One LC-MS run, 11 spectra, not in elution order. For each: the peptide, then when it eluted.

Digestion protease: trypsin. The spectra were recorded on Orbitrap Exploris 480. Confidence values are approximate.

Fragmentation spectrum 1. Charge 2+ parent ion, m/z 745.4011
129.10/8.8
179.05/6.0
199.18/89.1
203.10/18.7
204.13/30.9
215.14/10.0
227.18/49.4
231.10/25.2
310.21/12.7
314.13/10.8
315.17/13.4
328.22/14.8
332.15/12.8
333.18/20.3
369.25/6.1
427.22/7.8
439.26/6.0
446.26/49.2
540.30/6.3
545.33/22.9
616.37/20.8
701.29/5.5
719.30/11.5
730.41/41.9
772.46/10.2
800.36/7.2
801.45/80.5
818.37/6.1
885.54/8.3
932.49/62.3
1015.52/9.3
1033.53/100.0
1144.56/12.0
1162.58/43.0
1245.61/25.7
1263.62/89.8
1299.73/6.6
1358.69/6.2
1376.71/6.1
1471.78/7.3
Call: LLTETMANAVLEGK [0.99]
Peaks accounted for: {"129.10": "y1-H2O", "199.18": "a2", "203.10": "internal-TE-CO", "204.13": "y2", "215.14": "internal-LT", "227.18": "b2", "231.10": "internal-TE", "310.21": "b3-H2O", "314.13": "internal-TET-H2O", "315.17": "y3-H2O", "328.22": "b3", "332.15": "internal-TET", "333.18": "y3", "439.26": "b4-H2O", "446.26": "y4", "540.30": "b5-H2O", "545.33": "y5", "616.37": "y6", "730.41": "y7", "801.45": "y8", "932.49": "y9", "1015.52": "y10-H2O", "1033.53": "y10", "1144.56": "y11-H2O", "1162.58": "y11", "1245.61": "y12-H2O", "1263.62": "y12", "1358.69": "y13-H2O", "1376.71": "y13"}
RT: 63.4 min

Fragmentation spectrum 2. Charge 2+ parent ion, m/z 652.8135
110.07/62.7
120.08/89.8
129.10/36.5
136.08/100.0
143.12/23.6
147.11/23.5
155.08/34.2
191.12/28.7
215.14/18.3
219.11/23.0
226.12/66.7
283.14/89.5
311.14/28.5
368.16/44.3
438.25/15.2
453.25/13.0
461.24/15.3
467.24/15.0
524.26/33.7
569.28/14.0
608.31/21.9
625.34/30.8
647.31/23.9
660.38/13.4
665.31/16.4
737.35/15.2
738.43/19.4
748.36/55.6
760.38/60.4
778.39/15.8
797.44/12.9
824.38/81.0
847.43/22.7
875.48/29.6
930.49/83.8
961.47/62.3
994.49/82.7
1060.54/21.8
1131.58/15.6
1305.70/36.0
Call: FYGISESQM[+15.9949]VK [0.99]
Peaks accounted for: {"120.08": "immonium F", "129.10": "y1-H2O", "136.08": "immonium Y", "147.11": "y1", "283.14": "a2", "311.14": "b2", "368.16": "b3", "608.31": "y5", "737.35": "y6", "760.38": "y7-CH4SO", "824.38": "y7", "930.49": "y9-CH4SO", "994.49": "y9"}
RT: 51.6 min

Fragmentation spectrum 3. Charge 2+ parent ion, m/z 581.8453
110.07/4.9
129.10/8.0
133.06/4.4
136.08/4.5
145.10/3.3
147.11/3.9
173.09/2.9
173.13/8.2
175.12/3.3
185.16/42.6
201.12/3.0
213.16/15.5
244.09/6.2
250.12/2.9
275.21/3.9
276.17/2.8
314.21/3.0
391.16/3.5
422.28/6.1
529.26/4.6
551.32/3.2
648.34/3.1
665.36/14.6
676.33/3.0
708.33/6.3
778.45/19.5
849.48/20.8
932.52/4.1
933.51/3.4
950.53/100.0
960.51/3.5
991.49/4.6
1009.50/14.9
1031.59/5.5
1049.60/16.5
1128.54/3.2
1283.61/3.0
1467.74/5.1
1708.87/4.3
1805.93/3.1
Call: IVTAINEFKK [0.99]
Peaks accounted for: {"129.10": "y1-H2O", "145.10": "internal-TA-CO", "147.11": "y1", "173.09": "internal-TA", "173.13": "internal-VT-CO", "185.16": "a2", "201.12": "internal-VT", "213.16": "b2", "244.09": "internal-NE", "275.21": "y2", "276.17": "internal-FK", "314.21": "b3", "391.16": "internal-NEF", "422.28": "y3", "551.32": "y4", "648.34": "y5-NH3", "665.36": "y5", "778.45": "y6", "849.48": "y7", "932.52": "y8-H2O", "933.51": "y8-NH3", "950.53": "y8", "1031.59": "y9-H2O", "1049.60": "y9"}
RT: 49.2 min

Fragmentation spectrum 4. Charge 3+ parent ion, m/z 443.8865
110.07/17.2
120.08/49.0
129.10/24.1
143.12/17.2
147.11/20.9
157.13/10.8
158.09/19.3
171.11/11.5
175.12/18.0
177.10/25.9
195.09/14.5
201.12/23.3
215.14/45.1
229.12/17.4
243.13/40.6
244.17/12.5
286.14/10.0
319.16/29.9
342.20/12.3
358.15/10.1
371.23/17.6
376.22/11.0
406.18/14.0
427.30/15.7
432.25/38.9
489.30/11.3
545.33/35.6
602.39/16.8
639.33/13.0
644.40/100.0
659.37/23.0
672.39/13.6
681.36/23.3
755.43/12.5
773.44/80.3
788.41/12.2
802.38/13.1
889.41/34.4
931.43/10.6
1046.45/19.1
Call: VALDEDFDIHR [0.99]
Peaks accounted for: {"110.07": "immonium H", "120.08": "immonium F", "143.12": "a2", "158.09": "y1-NH3", "171.11": "b2", "175.12": "y1", "802.38": "y6", "931.43": "y7", "1046.45": "y8"}
RT: 54.9 min

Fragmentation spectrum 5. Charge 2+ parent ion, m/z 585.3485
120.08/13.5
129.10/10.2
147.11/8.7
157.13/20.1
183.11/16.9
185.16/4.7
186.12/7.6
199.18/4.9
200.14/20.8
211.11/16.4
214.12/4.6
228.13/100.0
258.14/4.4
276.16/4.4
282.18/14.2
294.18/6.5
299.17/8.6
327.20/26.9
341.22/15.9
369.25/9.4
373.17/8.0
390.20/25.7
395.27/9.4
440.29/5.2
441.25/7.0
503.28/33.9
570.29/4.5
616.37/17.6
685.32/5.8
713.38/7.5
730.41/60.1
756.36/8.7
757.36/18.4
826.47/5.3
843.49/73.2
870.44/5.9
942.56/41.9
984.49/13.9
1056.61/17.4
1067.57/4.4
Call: LNVLNILNEK [0.99]
Peaks accounted for: {"129.10": "y1-H2O", "147.11": "y1", "186.12": "internal-NV-CO", "200.14": "a2", "211.11": "b2-NH3", "214.12": "internal-NV", "228.13": "b2", "258.14": "y2-H2O", "276.16": "y2", "327.20": "b3", "341.22": "internal-LNI", "373.17": "y3-NH3", "390.20": "y3", "440.29": "b4", "503.28": "y4", "616.37": "y5", "713.38": "y6-NH3", "730.41": "y6", "826.47": "y7-NH3", "843.49": "y7", "942.56": "y8", "1056.61": "y9"}
RT: 68.2 min

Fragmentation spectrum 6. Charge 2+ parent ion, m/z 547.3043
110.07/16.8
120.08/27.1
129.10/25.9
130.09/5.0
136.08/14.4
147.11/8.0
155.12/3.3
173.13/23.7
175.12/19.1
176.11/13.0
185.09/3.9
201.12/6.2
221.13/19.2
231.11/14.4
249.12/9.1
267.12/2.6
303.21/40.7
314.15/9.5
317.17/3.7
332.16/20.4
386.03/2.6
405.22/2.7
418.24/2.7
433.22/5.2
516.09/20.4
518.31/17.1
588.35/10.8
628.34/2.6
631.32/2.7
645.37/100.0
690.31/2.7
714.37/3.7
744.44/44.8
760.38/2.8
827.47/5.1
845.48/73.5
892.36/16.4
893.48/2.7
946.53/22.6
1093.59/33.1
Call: FTTVGGIDKR [0.99]
Peaks accounted for: {"120.08": "immonium F", "173.13": "internal-TV-CO", "175.12": "y1", "201.12": "internal-TV", "221.13": "a2", "231.11": "b2-H2O", "249.12": "b2", "303.21": "y2", "332.16": "b3-H2O", "418.24": "y3", "588.35": "y5", "628.34": "y6-NH3", "645.37": "y6", "744.44": "y7", "827.47": "y8-H2O", "845.48": "y8", "946.53": "y9", "1093.59": "p"}
RT: 42.9 min

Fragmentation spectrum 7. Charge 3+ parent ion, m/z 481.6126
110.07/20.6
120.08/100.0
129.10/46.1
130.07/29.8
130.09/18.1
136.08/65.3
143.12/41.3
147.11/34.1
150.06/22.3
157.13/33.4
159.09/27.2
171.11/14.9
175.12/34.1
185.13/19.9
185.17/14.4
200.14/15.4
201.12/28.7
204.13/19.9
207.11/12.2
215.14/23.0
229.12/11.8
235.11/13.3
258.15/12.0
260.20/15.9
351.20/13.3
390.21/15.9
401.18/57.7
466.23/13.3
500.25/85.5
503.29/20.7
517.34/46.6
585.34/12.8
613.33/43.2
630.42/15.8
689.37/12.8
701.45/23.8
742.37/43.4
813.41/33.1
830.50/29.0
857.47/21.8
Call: REDVIEAITGVLK [0.99]
Peaks accounted for: {"129.10": "y1-H2O", "130.09": "y1-NH3", "147.11": "y1", "258.15": "internal-TGV", "260.20": "y2", "401.18": "b3", "500.25": "b4", "517.34": "y5", "585.34": "a5", "613.33": "b5", "630.42": "y6", "701.45": "y7", "742.37": "b6", "813.41": "b7", "830.50": "y8"}
RT: 69.1 min

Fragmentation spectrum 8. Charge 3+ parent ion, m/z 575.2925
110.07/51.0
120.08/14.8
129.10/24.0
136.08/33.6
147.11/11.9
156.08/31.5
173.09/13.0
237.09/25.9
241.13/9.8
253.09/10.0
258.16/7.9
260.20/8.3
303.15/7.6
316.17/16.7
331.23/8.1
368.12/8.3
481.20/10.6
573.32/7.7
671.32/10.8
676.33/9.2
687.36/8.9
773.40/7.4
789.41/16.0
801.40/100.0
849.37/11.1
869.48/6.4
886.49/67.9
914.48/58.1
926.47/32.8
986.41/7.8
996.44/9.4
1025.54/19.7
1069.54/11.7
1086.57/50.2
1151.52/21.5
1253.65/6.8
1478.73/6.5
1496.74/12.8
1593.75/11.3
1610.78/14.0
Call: LNENDIVHLDEERK [0.99]
Peaks accounted for: {"110.07": "immonium H", "129.10": "y1-H2O", "147.11": "y1", "676.33": "y5", "789.41": "y6", "926.47": "y7", "1025.54": "y8", "1253.65": "y10", "1478.73": "y12-H2O", "1496.74": "y12", "1593.75": "y13-NH3", "1610.78": "y13"}
RT: 50.2 min

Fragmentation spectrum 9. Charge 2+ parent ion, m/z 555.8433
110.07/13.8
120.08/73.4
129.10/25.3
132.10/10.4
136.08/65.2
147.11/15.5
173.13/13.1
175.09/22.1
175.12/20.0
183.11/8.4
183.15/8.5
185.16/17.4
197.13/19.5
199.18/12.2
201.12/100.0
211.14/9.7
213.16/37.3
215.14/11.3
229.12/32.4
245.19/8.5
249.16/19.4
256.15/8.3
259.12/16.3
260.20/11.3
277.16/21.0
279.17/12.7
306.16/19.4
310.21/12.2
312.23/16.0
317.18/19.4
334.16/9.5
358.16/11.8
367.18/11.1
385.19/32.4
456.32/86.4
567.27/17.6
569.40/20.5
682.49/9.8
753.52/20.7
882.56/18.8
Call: DLEAIIPVLK [0.99]
Peaks accounted for: {"129.10": "y1-H2O", "147.11": "y1", "201.12": "a2", "229.12": "b2", "260.20": "y2", "310.21": "internal-IPV", "358.16": "b3", "456.32": "y4", "569.40": "y5", "682.49": "y6", "753.52": "y7", "882.56": "y8"}
RT: 72.7 min

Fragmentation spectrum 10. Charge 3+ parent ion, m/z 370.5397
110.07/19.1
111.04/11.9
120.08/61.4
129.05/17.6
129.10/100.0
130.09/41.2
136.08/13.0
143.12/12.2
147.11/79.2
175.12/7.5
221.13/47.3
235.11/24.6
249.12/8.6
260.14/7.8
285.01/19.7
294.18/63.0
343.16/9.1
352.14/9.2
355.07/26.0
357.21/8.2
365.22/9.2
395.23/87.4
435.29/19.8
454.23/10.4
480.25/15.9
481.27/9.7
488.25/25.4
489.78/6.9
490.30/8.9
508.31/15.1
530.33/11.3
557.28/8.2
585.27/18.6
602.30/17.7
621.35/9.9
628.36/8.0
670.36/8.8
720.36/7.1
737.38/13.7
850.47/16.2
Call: MKLDNLTFK [0.99]
Peaks accounted for: {"120.08": "immonium F", "129.10": "y1-H2O", "130.09": "y1-NH3", "147.11": "y1", "221.13": "internal-TF-CO", "249.12": "internal-TF", "260.14": "b2", "294.18": "y2", "343.16": "internal-LDN", "357.21": "internal-KLD", "395.23": "y3", "481.27": "y8-NH3^2", "488.25": "b4", "489.78": "y8^2", "490.30": "y4-H2O", "508.31": "y4", "585.27": "b5-NH3", "602.30": "b5", "720.36": "y6-NH3", "737.38": "y6", "850.47": "y7"}
RT: 54.9 min

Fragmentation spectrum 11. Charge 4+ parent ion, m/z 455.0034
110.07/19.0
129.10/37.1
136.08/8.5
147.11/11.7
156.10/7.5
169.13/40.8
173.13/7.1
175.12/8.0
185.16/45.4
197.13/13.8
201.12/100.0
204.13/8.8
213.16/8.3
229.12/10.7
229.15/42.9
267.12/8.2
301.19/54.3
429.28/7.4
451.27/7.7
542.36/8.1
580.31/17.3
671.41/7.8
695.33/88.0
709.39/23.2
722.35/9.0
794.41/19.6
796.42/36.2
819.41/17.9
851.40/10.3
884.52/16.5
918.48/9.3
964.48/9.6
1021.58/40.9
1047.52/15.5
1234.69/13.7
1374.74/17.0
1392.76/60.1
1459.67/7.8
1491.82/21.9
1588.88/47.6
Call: DIPVGTNVHNVELKPGK [0.99]
Peaks accounted for: {"110.07": "immonium H", "129.10": "y1-H2O", "147.11": "y1", "169.13": "internal-PV-CO", "197.13": "internal-PV", "201.12": "a2", "204.13": "y2", "229.12": "b2", "301.19": "y3", "429.28": "y4", "542.36": "y5", "671.41": "y6", "796.42": "b8", "884.52": "y8", "1021.58": "y9", "1047.52": "b10", "1234.69": "y11", "1374.74": "y13-H2O", "1392.76": "y13", "1491.82": "y14", "1588.88": "y15"}
RT: 50.7 min